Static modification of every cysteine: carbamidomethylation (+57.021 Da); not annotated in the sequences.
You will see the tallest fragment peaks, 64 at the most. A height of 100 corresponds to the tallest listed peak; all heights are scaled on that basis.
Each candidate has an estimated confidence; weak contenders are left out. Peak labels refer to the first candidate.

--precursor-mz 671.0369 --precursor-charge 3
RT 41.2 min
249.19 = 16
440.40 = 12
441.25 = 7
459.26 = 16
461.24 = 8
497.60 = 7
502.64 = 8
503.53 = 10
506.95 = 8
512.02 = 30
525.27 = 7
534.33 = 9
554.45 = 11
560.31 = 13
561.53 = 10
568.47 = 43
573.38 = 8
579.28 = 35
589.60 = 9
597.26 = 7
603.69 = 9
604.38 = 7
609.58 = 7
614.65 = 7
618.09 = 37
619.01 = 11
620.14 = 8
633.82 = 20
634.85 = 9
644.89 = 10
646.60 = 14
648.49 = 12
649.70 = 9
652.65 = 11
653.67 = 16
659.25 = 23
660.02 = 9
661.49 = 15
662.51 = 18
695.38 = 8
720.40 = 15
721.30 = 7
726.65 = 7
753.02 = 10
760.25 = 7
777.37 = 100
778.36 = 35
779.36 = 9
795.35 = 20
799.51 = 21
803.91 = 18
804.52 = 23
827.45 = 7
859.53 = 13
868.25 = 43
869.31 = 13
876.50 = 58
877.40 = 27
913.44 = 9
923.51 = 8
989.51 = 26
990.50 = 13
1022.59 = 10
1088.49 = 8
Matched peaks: a2 (249.19); y4 (459.26); b8²⁺ (512.02); b4 (534.33); y5 (560.31); b9²⁺ (568.47); y15³⁺ (579.28); b10²⁺ (618.09); b11²⁺ (646.60); b5 (648.49); y6 (720.40); y6 M+1 (721.30); b12²⁺ (726.65); y7-NH3 (760.25); y7 (777.37); y7 M+1 (778.36); b6 (795.35); y14²⁺ (803.91); y15²⁺ (868.25); y8 (876.50); y8 M+1 (877.40); b7 (923.51); y9 (989.51); y9 M+1 (990.50); b8 (1022.59); y10 (1088.49)
Putative peptide: LYKENFKVIVGCTPQSK (0.99)
Modified residues: only the fixed ones | Molecular formula: C91H147N23O26S | Calculated mass: 2010.0608 Da | Precursor mass error: +13.9 ppm | Bond coverage: 12 of 16

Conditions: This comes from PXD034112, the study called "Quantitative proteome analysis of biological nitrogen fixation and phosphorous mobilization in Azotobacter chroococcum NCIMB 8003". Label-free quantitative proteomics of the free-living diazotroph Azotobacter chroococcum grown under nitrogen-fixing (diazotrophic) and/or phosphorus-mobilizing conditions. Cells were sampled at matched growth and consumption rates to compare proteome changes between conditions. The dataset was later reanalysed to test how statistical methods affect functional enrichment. Conditions of this sample: organism: Azotobacter chroococcum; strain: NCIMB 8003; material: cells. Enzyme used for proteolysis: trypsin. Spectra from Orbitrap Fusion, fragmentation method CID. Low-resolution MS/MS; allow 0.5 m/z on fragment masses.